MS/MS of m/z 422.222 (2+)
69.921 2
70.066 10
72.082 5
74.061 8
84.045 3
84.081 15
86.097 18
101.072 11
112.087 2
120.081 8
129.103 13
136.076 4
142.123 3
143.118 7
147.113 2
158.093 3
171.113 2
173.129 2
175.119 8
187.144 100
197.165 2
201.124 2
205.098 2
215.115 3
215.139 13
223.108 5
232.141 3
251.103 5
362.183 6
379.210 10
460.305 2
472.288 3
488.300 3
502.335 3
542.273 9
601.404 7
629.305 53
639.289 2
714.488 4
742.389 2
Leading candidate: TLSYFGR, about even; alternatively TISYFGR, about even
Mass alone cannot separate the I and L versions.
Fragment annotation, taking the likeliest candidate: 74.06: a1 | 86.10: immonium L/I | 112.09: immonium R-NH3 | 120.08: immonium F | 136.08: immonium Y | 158.09: y1-NH3 | 173.13: int LS-CO | 175.12: y1 | 187.14: a2 | 201.12: int LS | 205.10: int FG | 215.12: y2-NH3 | 215.14: b2 | 223.11: int SY-CO | 232.14: y2 | 251.10: int SY | 362.18: y3-NH3 | 379.21: y3 | 542.27: y4 | 629.31: y5 | 742.39: y6

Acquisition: Taxon: Segatella baroniae B14. The sample: strain: B14; material: cells; medium: M2-B. Proteins were proteolysed with trypsin. The instrument was Q Exactive HF, and the fragmentation method was HCD.